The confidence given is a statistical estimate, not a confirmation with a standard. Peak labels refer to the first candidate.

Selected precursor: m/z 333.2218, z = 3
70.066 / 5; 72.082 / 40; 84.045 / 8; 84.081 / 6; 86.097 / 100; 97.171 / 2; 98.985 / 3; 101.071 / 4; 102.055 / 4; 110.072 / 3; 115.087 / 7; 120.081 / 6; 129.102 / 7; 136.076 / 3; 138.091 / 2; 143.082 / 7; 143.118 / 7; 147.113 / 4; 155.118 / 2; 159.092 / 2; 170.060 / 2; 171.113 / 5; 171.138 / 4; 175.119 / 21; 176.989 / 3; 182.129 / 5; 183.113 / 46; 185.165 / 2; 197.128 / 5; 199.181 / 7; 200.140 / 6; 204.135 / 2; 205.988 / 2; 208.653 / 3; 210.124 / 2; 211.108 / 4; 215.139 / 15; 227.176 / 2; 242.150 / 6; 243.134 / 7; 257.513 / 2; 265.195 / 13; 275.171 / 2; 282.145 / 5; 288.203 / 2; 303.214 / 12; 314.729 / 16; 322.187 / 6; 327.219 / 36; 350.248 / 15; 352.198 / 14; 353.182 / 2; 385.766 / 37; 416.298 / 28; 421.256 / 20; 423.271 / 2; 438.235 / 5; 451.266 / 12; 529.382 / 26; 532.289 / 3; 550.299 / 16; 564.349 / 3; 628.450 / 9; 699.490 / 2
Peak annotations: 72.082 V immonium | 84.045 Q-NH3 immonium | 84.081 K-NH3 immonium | 86.097 L/I immonium | 101.071 a1 | 115.087 internal AA-CO | 143.082 internal AA | 143.118 internal VA-CO | 171.113 internal VA | 175.119 y1 | 199.181 internal LL-CO | 200.140 a2 | 208.653 y3++ | 210.124 b2-H2O | 211.108 b2-NH3 | 227.176 internal LL | 242.150 internal VAA | 257.513 y7+++ | 265.195 y4++ | 282.145 b3-NH3 | 303.214 y2 | 314.729 y5++ | 327.219 prec-H2O+++ | 350.248 y6++ | 352.198 b4-H2O | 353.182 b4-NH3 | 385.766 y7++ | 416.298 y3 | 451.266 b5-H2O | 529.382 y4 | 564.349 b6-H2O | 628.450 y5 | 699.490 y6
Putative IDs: {"QVAAVLLKR": 0.99}
Precursor error: -0.8 ppm
Intensity explained: 71%
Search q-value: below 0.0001
Neutral mass: 996.644 Da

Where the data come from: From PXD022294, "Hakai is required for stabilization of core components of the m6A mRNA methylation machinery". The sample derives from Drosophila melanogaster. The sample: strain: S2R+; material: cells; genotype: control knockdown (lacZ dsRNA). Proteolysis: trypsin. Which instrument and fragmentation? Q Exactive Plus and HCD.